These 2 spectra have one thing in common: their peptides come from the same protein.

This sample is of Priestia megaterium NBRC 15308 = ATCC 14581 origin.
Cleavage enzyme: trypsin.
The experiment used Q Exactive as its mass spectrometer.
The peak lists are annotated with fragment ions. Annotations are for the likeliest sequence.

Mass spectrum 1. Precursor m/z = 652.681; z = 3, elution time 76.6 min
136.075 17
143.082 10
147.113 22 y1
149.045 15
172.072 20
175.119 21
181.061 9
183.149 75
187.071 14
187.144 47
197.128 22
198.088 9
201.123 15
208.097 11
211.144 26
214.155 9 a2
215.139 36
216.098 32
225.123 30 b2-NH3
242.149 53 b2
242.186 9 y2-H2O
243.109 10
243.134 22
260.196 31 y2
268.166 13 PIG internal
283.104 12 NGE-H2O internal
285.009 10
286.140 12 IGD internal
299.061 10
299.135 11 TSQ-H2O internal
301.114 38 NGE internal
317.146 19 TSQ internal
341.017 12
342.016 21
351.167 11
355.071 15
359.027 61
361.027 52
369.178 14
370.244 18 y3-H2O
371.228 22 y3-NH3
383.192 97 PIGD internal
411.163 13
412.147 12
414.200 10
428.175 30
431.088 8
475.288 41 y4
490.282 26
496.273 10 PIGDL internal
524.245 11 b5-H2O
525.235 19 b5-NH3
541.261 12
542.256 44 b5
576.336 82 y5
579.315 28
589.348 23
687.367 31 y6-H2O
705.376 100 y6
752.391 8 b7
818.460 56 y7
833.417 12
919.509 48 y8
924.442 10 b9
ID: IQNGEPIGDLTIETSQLK, very strong, 99%

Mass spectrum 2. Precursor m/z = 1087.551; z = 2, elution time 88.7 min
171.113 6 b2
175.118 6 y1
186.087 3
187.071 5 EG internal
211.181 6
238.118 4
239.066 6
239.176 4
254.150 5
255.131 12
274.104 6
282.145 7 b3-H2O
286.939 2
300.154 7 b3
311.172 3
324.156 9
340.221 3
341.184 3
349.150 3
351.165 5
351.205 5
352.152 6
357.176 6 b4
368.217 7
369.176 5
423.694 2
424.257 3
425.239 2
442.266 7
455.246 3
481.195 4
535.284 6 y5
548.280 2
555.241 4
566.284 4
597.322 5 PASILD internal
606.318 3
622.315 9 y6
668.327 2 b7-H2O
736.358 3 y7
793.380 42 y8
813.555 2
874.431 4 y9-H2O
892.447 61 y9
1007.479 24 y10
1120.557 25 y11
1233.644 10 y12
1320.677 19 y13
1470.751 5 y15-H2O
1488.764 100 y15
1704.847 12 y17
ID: GIEGLSEPASILDVGNSGTTTR, very strong, 99%

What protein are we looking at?
3-phosphoshikimate 1-carboxyvinyltransferase (aroA, A0A0B6AIK1).

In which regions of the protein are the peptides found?
GIEGLSEPASILDVGNSGTTTR (78-99), IQNGEPIGDLTIETSQLK (285-302).

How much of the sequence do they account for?
The protein has 429 residues and they cover 40 of them (9%).